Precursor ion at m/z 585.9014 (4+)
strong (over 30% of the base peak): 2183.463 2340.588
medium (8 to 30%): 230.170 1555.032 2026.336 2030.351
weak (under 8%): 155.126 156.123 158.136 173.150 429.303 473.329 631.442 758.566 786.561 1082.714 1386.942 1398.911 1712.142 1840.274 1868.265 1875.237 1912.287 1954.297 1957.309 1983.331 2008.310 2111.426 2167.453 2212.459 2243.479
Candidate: AK(tmt)K(tmt)PAGAAK(tmt)K(tmt)PK(tmt)
Certainty: probable, 85%
Not ruled out: none close
Calculated monoisotopic mass: 2339.5755 Da
Error: +0.4 ppm
Share of listed intensity explained: 47%
Protein match: Histone H1.4 (H1-4, P10412)
Protein's organism: Homo sapiens
Marked peaks:
mz,ion
230.170,intact tag
429.303,b2
473.329,y2
758.566,a3
786.561,b3
1082.714,b7
1386.942,y7
1555.032,y9
1840.274,a10
1868.265,b10
1912.287,y10
2340.588,precursor

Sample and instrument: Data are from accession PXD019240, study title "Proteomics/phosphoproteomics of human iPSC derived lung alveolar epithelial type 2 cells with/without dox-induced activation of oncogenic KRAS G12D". The sample derives from Homo sapiens. The protease here was trypsin. Analysis was carried out on Q Exactive HF-X. Processing: isotope clusters collapsed and converted to charge 1; other peaks left as measured.